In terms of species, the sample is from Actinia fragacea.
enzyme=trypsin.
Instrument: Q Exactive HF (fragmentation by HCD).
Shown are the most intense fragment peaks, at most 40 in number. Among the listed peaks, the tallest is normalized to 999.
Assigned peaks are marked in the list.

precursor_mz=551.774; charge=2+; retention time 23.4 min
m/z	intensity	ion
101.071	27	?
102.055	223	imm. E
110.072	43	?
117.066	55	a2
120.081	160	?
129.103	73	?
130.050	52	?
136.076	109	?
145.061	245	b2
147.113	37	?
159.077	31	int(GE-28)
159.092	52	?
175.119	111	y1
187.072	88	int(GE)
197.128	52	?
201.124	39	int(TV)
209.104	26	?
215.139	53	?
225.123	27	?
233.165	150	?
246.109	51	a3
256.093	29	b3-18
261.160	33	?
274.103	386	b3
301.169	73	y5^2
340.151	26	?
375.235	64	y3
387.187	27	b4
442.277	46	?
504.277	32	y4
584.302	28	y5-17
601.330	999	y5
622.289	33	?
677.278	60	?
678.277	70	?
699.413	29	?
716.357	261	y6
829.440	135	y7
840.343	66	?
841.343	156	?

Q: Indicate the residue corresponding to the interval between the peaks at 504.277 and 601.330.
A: The spacing comes out at 97.053. That corresponds to proline (P), residue mass 97.053.

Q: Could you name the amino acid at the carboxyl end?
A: That is arginine (R).

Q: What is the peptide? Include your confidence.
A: SGEIDPETVR
ID confidence: very strong
Close rivals: none